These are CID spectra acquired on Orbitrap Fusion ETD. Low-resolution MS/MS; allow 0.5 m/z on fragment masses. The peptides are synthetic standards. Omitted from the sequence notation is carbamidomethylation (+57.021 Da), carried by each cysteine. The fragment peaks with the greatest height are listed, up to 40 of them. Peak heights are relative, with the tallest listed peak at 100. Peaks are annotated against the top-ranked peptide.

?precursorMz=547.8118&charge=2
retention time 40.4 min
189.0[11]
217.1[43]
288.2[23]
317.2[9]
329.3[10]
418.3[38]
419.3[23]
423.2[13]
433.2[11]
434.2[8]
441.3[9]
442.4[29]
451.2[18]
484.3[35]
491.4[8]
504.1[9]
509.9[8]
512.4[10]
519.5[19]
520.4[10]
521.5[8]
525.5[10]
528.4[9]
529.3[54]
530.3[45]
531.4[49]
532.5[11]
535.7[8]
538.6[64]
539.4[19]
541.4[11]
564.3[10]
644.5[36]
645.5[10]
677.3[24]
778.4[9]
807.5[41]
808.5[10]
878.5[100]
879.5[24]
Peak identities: y3 = 317.2 | y4 = 418.3 | y5 = 531.4 | y6 = 644.5 | y7 = 807.5 | y8 = 878.5 | b2 = 217.1 | b3 = 288.2 | b4 = 451.2 | b5 = 564.3 | b6 = 677.3 | b7 = 778.4 | b4-H2O = 433.2 | a2 = 189.0 | a4 = 423.2 | parent-H2O++ = 538.6 | y5 iso1 = 532.5 | y6 iso1 = 645.5 | y7 iso1 = 808.5 | y8 iso1 = 879.5
Putative peptide: SEAYLITLGK
Posterior probability: 0.50
Close rivals: SEAYLLTLGK - 0.50